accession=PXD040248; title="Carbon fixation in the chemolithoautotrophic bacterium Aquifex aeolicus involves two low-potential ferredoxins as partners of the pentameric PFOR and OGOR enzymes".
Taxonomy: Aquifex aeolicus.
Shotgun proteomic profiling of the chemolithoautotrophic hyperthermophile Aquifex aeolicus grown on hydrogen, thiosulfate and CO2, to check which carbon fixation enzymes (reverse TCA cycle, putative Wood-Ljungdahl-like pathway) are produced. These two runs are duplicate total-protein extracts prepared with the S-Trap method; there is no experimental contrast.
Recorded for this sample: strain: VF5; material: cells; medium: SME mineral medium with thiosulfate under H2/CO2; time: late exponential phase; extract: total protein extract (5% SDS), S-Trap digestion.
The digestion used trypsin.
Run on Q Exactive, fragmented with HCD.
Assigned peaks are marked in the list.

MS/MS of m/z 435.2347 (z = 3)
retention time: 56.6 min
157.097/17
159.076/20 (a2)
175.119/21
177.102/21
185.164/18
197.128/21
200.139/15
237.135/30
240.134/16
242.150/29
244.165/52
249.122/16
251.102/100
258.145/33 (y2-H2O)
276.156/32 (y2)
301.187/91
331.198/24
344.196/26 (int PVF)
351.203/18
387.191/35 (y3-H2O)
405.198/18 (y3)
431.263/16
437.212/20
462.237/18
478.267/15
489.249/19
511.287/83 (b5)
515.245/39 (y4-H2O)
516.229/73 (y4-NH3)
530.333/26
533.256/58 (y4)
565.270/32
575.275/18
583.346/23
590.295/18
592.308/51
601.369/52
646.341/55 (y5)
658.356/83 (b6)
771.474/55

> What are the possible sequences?
DAKPVFIQEEK (0.99)
Probably co-isolated: VGIAVGVQK (2+), giving 157.097 (b2), 431.263 (y4), 530.333 (y5), 601.369 (y6), 771.474 (y8)